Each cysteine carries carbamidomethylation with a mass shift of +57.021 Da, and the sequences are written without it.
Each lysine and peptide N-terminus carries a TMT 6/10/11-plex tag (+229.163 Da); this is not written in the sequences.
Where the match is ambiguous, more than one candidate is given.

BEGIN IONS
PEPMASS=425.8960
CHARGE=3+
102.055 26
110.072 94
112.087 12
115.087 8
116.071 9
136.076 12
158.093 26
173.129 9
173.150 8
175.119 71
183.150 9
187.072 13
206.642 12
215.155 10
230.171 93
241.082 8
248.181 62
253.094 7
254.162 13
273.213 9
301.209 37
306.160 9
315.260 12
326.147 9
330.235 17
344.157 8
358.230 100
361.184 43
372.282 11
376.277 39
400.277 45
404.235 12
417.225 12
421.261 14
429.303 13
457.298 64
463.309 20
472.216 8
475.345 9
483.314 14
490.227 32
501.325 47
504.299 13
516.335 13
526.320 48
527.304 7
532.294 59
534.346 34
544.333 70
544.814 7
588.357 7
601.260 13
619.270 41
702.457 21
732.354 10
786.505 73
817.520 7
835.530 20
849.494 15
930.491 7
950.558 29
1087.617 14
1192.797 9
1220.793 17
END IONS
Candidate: QVSIEEGER
P(correct): 99%
Other candidates: -
Modified residues: only the fixed ones
Calculated monoisotopic mass: 1274.6669 Da
Precursor mass error: -0.6 ppm
Identified fragments: 102.06 (imm E) | 112.09 (imm R-NH3) | 158.09 (y_1-NH3) | 175.12 (y_1) | 230.17 (tag ion) | 330.24 (a_1) | 344.16 (y_3-NH3) | 358.23 (b_1) | 361.18 (y_3) | 429.30 (a_2) | 457.30 (b_2) | 472.22 (y_4-H2O) | 490.23 (y_4) | 516.34 (a_3) | 526.32 (b_3-H2O) | 527.30 (b_3-NH3) | 544.33 (b_3) | 601.26 (y_5-H2O) | 619.27 (y_5) | 732.35 (y_6)

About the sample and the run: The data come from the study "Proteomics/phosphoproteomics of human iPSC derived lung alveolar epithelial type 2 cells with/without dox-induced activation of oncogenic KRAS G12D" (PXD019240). Material from Homo sapiens was analysed. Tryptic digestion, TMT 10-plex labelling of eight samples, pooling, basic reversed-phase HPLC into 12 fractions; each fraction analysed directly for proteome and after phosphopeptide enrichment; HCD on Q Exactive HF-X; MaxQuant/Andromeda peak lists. Sample details: strain: iPSC line with NKX2-1 GFP and SFTPC tdTomato reporters; material: iPSC-derived alveolar epithelial type 2 cells; genotype: doxycycline-inducible KRAS G12D in AAVS1; extract: whole proteome; tmt mix: doxycycline vs vehicle. The proteins had been digested by trypsin. What were the spectra measured on? Q Exactive HF-X. Multiply charged fragments may be listed at their singly charged m/z, since the data were charge-deconvoluted.